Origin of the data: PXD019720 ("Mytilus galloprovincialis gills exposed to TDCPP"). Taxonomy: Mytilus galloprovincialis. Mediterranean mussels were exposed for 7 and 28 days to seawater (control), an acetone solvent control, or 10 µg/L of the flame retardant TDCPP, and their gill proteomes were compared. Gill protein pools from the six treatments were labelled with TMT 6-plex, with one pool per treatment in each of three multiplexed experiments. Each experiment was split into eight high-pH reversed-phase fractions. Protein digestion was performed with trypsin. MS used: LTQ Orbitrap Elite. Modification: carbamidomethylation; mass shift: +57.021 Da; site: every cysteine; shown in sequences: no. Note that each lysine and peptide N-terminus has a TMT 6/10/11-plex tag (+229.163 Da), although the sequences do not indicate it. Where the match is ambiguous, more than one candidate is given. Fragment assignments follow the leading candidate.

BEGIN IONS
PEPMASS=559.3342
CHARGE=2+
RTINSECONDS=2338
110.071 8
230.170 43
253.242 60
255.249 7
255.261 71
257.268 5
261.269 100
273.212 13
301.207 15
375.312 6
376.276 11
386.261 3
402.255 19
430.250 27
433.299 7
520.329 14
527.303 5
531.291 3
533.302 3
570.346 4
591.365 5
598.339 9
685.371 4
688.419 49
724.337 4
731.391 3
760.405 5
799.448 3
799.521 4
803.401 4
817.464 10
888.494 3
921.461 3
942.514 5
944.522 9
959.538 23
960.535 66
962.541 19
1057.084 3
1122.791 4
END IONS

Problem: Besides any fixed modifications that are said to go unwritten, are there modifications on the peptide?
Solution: Negative.

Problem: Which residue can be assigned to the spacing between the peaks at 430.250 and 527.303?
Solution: Measured gap 97.053 versus residue mass 97.053: a match to proline (P).

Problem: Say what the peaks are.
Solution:
376.276	y_1
433.299	y_2
520.329	y_3
591.365	y_4
688.419	y_5
817.464	y_6
301.207	b_1
430.250	b_2
527.303	b_3
598.339	b_4
685.371	b_5
799.448	y_6-H2O
273.212	a_1
402.255	a_2
570.346	a_4
230.170	tag ion

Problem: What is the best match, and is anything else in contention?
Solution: AEPASGK
Confidence in the match: secure

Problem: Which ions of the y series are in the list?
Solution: y1, y2, y3, y4, y5 and y6.

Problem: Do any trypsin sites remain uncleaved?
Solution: No missed cleavages.